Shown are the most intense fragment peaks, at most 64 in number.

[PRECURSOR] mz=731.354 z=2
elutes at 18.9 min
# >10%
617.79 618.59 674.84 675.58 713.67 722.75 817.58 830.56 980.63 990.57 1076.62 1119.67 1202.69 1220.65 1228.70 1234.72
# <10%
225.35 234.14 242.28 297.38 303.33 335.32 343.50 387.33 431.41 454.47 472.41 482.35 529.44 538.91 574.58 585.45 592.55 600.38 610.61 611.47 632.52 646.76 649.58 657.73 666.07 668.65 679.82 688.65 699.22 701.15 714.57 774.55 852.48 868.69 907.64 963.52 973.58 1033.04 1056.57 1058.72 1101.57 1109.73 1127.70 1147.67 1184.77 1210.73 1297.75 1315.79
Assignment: LKTEC(+57.02)GYQFTSK
Match probability: 99%
Other contenders: n/a
Matched intensity: 64% | Backbone bonds with an ion: 11 of 11 | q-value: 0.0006
Ion assignments: b_2-NH3 = 225.35, y_2 = 234.14, b_2 = 242.28, y_3 = 335.32, b_3 = 343.50, y_6++ = 387.33, b_4-H2O = 454.47, b_4 = 472.41, y_4 = 482.35, y_5-H2O = 592.55, y_5 = 610.61, b_5 = 632.52, y_11++ = 674.84, precursor-H2O++ = 722.75, y_7 = 830.56, b_7 = 852.48, b_8-NH3 = 963.52, y_8-NH3 = 973.58, b_8 = 980.63, y_8 = 990.57, y_9-H2O = 1101.57, b_9-H2O = 1109.73, y_9 = 1119.67, b_9 = 1127.70, y_10-H2O = 1202.69, b_10-H2O = 1210.73, y_10 = 1220.65, b_10 = 1228.70, b_11-H2O = 1297.75, b_11 = 1315.79

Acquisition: The sample analysed here came from Arabidopsis thaliana. Arabidopsis PSB-D cell culture expressing VAP27-1-GSrhino; tandem affinity purification with digitonin or Triton X-100, trypsin digestion, LC-MS/MS on LTQ Orbitrap Velos, label-free. Experimental condition: material: cell suspension culture; strain: PSB-D. Enzyme used for proteolysis: trypsin. The measurements were made on LTQ Orbitrap Velos. Fragment tolerance: 0.5 m/z.